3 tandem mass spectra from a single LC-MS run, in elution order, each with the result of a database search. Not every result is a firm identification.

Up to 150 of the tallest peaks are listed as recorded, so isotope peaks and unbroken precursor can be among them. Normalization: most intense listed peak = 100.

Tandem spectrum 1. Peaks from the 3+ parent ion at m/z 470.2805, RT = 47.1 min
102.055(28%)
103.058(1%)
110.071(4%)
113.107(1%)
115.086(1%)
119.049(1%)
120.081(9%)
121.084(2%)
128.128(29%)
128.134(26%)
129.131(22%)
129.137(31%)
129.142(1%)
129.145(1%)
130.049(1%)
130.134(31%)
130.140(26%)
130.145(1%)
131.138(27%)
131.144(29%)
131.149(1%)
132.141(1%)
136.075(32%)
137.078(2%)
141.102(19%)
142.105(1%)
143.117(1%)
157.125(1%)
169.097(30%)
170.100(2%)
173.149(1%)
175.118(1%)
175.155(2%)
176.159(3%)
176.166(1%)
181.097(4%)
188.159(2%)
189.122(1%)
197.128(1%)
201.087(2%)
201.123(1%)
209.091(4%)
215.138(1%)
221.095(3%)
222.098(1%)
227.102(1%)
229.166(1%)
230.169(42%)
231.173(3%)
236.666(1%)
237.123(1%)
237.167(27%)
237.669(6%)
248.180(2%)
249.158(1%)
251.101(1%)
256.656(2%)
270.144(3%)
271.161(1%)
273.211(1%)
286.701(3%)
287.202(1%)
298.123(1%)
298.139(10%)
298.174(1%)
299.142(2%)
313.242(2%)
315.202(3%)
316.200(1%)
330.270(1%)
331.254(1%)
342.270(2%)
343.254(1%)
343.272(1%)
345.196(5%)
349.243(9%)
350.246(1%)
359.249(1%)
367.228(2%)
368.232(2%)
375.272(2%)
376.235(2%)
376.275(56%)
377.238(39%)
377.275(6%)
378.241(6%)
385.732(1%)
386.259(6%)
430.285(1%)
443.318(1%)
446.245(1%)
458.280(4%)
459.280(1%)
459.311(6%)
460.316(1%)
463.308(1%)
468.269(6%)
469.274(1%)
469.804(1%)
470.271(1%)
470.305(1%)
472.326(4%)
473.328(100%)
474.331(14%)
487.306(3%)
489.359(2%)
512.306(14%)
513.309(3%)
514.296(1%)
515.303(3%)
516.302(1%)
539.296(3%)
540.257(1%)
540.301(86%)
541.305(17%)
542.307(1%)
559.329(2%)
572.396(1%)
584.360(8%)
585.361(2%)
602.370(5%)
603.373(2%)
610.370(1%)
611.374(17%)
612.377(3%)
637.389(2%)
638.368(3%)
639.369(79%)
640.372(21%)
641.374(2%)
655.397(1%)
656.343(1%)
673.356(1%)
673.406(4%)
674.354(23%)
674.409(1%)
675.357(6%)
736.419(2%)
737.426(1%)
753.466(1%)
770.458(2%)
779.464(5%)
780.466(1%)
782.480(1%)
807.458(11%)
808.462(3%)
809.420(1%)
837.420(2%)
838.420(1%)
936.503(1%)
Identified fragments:
immonium E	102.055
immonium E isotope	103.058
immonium F	120.081
immonium F isotope	121.084
reporter	128.128
reporter	128.134
reporter	129.131
reporter	129.137
reporter	129.142
reporter	129.145
reporter	130.134
reporter	130.140
reporter	130.145
reporter	131.138
reporter	131.144
reporter	131.149
reporter isotope	132.141
immonium Y	136.075
immonium Y isotope	137.078
internal-PA-CO	141.102
internal-PA-CO isotope	142.105
internal-PA	169.097
internal-PA isotope	170.100
internal-VP	197.128
internal-AE	201.087
internal-EP-H2O	209.091
internal-EP	227.102
cleaved tag	230.169
cleaved tag isotope	231.173
y(2)(2+)	237.167
y(2)(2+) isotope	237.669
internal-PAE	298.139
internal-PAE isotope	299.142
a(1)	349.243
a(1) isotope	350.246
y(1)-NH3	359.249
y(1)	376.275
b(1)	377.238
y(1) isotope	377.275
b(1) isotope	378.241
y(5)(2+)	385.732
y(2)	473.328
y(2) isotope	474.331
a(2)	512.306
a(2) isotope	513.309
b(2)	540.301
b(2) isotope	541.305
b(2) 2nd isotope	542.307
y(3)-H2O	584.360
y(3)-H2O isotope	585.361
y(3)	602.370
y(3) isotope	603.373
a(3)	611.374
a(3) isotope	612.377
b(3)	639.369
b(3) isotope	640.372
b(3) 2nd isotope	641.374
y(4)-H2O	655.397
y(4)	673.406
y(4) isotope	674.409
b(4)	736.419
b(4) isotope	737.426
y(5)	770.458
a(5)	779.464
a(5) isotope	780.466
b(5)	807.458
b(5) isotope	808.462
b(6)	936.503
Proposed sequence: (tmt)-FYVPAEPK(tmt), near certain, 99%
Elemental formula: C63[13C]8H107N11[15N]2O16; Cleavages seen: 7 of 7; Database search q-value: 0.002; Protein match: Large ribosomal subunit protein uL30 (RPL7, P18124)

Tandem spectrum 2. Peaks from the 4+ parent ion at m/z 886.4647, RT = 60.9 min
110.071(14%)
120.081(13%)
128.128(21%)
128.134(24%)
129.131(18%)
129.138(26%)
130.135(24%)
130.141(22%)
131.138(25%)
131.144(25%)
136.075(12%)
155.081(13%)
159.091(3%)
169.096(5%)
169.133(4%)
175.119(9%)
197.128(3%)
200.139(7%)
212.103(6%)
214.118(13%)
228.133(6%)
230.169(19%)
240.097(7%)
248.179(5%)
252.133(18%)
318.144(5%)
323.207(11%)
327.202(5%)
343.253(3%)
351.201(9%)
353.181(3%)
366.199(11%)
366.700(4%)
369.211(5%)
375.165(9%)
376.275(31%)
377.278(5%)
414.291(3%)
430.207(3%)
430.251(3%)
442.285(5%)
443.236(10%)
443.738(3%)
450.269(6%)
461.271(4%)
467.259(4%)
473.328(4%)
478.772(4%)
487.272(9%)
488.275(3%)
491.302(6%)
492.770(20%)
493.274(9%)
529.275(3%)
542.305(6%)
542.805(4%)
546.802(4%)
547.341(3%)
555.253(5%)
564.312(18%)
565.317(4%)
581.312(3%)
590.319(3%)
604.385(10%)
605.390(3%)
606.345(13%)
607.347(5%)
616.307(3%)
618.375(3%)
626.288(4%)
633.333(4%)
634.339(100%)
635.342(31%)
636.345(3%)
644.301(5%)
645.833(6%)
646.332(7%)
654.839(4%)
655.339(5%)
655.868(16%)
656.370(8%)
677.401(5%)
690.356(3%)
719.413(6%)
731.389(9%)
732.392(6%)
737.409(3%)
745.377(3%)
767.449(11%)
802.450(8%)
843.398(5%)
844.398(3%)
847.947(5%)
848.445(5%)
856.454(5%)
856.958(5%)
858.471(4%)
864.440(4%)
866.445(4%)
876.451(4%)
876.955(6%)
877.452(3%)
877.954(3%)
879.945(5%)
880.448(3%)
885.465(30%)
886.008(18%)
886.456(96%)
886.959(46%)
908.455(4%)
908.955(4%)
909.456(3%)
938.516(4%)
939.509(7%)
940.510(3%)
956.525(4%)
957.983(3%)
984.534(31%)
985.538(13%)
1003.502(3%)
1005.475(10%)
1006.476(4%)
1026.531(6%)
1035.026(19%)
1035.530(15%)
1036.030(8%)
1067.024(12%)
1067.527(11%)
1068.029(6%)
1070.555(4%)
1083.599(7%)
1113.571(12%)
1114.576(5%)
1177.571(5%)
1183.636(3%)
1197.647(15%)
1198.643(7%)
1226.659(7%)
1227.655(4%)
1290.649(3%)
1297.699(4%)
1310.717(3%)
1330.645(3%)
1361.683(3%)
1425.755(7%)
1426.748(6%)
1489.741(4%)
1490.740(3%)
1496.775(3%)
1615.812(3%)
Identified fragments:
immonium H	110.071
immonium F	120.081
reporter	128.128
reporter	128.134
reporter	129.131
reporter	129.138
reporter	130.135
reporter	130.141
reporter	131.138
reporter	131.144
immonium Y	136.075
internal-PG	155.081
internal-VP-CO	169.133
internal-VP	197.128
internal-NI-CO	200.139
internal-VN	214.118
internal-NI	228.133
cleaved tag	230.169
internal-PPG	252.133
internal-PGY	318.144
internal-VNI	327.202
y(4)-H2O(2+)	351.201
internal-PGYG	375.165
y(1)	376.275
y(1) isotope	377.278
b(2)	430.251
internal-PPGVV	450.269
internal-PGVVN	467.259
b(3)	487.272
b(3) isotope	488.275
y(2)	491.302
internal-PPGVVN	564.312
internal-PPGVVN isotope	565.317
y(3)	604.385
y(3) isotope	605.390
a(4)	606.345
a(4) isotope	607.347
b(4)	634.339
b(4) isotope	635.342
b(4) 2nd isotope	636.345
y(9)(2+)	645.833
y(9)(2+) isotope	646.332
y(4)	719.413
b(5)	731.389
b(5) isotope	732.392
y(12)(2+)	745.377
y(5)-CH4SO	802.450
y(15)-CH4SO(2+)	847.947
y(15)-CH4SO(2+) isotope	848.445
y(5)	866.445
y(16)-CH4SO(2+)	876.451
y(16)-CH4SO(2+) isotope	876.955
y(16)-CH4SO(2+) 2nd isotope	877.452
y(16)-CH4SO(2+) 3rd isotope	877.954
y(15)(2+)	879.945
y(15)(2+) isotope	880.448
y(16)(2+)	908.455
y(16)(2+) isotope	908.955
y(16)(2+) 2nd isotope	909.456
y(6)-CH4SO	939.509
y(6)-CH4SO isotope	940.510
b(8)	984.534
b(8) isotope	985.538
y(6)	1003.502
y(7)-CH4SO	1026.531
y(19)-CH4SO(2+)	1035.026
y(19)-CH4SO(2+) isotope	1035.530
y(19)-CH4SO(2+) 2nd isotope	1036.030
y(19)(2+)	1067.024
y(19)(2+) isotope	1067.527
y(19)(2+) 2nd isotope	1068.029
b(9)	1083.599
y(8)-CH4SO	1113.571
y(8)-CH4SO isotope	1114.576
y(8)	1177.571
b(10)	1197.647
b(10) isotope	1198.643
y(9)-CH4SO	1226.659
y(9)-CH4SO isotope	1227.655
y(9)	1290.649
y(10)-CH4SO	1297.699
b(11)	1310.717
y(10)	1361.683
y(12)-CH4SO	1425.755
y(12)-CH4SO isotope	1426.748
y(12)	1489.741
y(12) isotope	1490.740
Proposed sequence: (tmt)-EAGFPPGVVNIVPGYGPTAGAAISSHM(ox)DIDK(tmt) selected as M+1, near certain, 99%
Elemental formula: C153[13C]8H251N37[15N]2O48S; Cleavages seen: 21 of 30; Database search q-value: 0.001; Protein match: Aldehyde dehydrogenase 1A1 (ALDH1A1, P00352)

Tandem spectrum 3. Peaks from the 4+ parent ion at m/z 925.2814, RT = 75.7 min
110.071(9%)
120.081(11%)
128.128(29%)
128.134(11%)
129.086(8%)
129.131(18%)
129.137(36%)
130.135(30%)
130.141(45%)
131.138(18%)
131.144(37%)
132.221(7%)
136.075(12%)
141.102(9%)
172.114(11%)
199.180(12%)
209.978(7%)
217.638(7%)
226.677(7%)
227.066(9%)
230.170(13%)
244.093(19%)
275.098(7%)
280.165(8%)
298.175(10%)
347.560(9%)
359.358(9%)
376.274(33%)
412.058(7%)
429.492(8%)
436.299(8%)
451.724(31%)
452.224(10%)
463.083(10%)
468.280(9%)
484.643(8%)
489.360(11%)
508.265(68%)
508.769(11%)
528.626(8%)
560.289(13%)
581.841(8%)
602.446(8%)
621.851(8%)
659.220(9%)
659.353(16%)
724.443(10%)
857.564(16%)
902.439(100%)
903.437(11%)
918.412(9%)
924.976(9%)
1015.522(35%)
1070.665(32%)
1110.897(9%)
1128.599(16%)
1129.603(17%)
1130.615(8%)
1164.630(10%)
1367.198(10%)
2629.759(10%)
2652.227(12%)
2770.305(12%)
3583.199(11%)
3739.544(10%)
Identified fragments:
reporter	128.128
reporter	128.134
reporter	129.131
reporter	129.137
reporter	130.135
reporter	130.141
reporter	131.138
reporter	131.144
cleaved tag	230.170
internal-VTP-H2O	280.165
internal-VTP	298.175
y(1)	376.274
internal-PLSLG	468.280
y(2)	489.360
b(3)	560.289
y(3)	602.446
b(4)	659.353
b(6)	902.439
b(6) isotope	903.437
b(7)	1015.522
b(8)	1128.599
b(8) isotope	1129.603
b(8) 2nd isotope	1130.615
Proposed sequence: (tmt)-SENVQDLLLLDVTPLSLGIETAGGVMTVLIK(tmt) selected as M+1, toss-up, 60%; else (tmt)-SENVQDLLLLDVTPLSLGIETAGGVMTPLIK(tmt) selected as M+3, long shot, 30%
More than one sequence is compatible with the scan.

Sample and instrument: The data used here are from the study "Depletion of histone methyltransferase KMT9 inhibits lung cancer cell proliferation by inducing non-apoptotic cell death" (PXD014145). In terms of species, the sample is from Homo sapiens. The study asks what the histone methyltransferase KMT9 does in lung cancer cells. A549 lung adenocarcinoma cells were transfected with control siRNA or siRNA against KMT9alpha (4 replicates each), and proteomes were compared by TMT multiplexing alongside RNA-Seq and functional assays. Cells lysed in RapiGest/HEPES, reduced (DTT), alkylated (iodoacetamide), two-step trypsin digestion, iST desalting, TMT-10plex labelling, high-pH reversed-phase fractionation; nanoLC C18 on Q Exactive Plus, DDA top-10. The sample: strain: A549; material: cells; time: 3 days after transfection; medium: DMEM with 10% fetal calf serum; mixed conditions: siControl and siKMT9alpha knock-down, 4 replicates each. Protease used: trypsin. Ion dissociation was performed by HCD.